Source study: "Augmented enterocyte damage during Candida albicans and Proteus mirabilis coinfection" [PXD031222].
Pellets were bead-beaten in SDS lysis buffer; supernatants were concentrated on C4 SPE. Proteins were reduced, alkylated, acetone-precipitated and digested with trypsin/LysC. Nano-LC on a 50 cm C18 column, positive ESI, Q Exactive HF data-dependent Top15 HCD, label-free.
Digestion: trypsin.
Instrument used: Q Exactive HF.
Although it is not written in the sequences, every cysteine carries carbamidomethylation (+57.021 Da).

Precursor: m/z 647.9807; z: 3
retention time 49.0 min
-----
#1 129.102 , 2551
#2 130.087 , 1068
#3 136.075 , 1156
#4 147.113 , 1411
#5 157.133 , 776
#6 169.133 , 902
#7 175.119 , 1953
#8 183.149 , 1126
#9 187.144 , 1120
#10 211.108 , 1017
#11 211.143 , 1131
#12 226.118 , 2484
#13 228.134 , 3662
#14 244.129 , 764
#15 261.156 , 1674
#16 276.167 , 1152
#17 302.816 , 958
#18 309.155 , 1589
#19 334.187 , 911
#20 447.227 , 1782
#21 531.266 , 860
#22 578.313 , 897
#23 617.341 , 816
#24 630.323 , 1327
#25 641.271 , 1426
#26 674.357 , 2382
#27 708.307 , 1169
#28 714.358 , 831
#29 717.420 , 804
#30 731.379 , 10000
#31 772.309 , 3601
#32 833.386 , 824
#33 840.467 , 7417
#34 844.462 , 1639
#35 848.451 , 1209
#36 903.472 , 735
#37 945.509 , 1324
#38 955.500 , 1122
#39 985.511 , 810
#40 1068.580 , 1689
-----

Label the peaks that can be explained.
m/z 175.119: y1
m/z 447.227: y4
m/z 617.341: y6
m/z 674.357: y7
m/z 731.379: y8
m/z 844.462: y9
m/z 945.509: y10
m/z 641.271: b6
m/z 772.309: b7
m/z 714.358: y8-17
m/z 708.307: b7-64
m/z 157.133: a2

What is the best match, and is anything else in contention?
{"ALM(ox)HGDMPQTIGGGIGQSR": 0.95}
Probably mixed in: VQLDPIVQNNR, charge 2, m/z 648.36; its peaks: b2 228.134, y4 531.266, y7 840.467, y8 955.500, y9 1068.580